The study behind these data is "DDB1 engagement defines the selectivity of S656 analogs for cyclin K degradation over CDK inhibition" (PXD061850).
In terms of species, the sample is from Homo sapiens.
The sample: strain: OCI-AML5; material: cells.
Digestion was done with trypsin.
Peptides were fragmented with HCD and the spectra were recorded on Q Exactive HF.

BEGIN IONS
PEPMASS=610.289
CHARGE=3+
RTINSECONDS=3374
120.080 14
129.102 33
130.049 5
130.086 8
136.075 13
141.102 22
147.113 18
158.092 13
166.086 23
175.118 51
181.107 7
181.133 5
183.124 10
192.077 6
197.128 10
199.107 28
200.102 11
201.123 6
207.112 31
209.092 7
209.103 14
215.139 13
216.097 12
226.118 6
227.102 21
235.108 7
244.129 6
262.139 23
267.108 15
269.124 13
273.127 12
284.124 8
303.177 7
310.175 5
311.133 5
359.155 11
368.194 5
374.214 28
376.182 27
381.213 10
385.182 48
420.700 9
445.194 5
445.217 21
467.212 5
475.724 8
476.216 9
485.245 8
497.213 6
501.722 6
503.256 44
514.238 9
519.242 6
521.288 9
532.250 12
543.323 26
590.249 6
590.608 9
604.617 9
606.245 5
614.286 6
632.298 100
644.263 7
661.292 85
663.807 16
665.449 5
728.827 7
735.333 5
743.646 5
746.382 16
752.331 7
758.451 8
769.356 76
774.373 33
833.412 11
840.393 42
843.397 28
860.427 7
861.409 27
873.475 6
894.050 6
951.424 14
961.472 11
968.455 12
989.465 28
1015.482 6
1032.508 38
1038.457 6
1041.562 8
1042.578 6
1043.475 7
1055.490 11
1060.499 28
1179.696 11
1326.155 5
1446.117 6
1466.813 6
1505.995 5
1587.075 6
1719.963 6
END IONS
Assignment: [+26.0157]-RFDSELSQAHEEAQR
Probability: 85%
Alternatives: something else, probability 15%
Theoretical neutral mass: 1827.8500 Da; Matched intensity: 63%; Cleavages seen: 13 of 14
Peak identities: 632.30 y(5), 661.29 b(5), 769.36 y(6), 175.12 y(1), 385.18 y(6)++, 503.26 y(4), 840.39 y(7), 1032.51 a(9), 774.37 b(6), 843.40 b(7)-H2O, 989.47 b(8), 1060.50 b(9), 374.21 y(3), 861.41 b(7), 445.22 b(3), 746.38 a(6), 663.81 b(11)++, 267.11 internal HE, 209.10 internal AH, 120.08 F immonium, 951.42 y(8)-NH3, 158.09 y(1)-NH3, 532.25 b(4), 216.10 internal SQ, 968.46 y(8), 200.10 internal QA, 833.41 a(7), 961.47 a(8), 1055.49 y(9), 183.12 b(1), 420.70 y(7)++, 514.24 b(4)-H2O, 476.22 y(8)-NH3++, 604.62 parent-NH3+++, 485.25 y(4)-H2O, 475.72 y(8)-H2O++, 1043.48 b(9)-NH3, 303.18 y(2), 644.26 b(5)-NH3, 752.33 y(6)-NH3, 181.11 internal AH-CO, 614.29 y(5)-H2O, 1038.46 y(9)-NH3, 201.12 internal LS, 519.24 y(9)-H2O++, 445.19 internal DSEL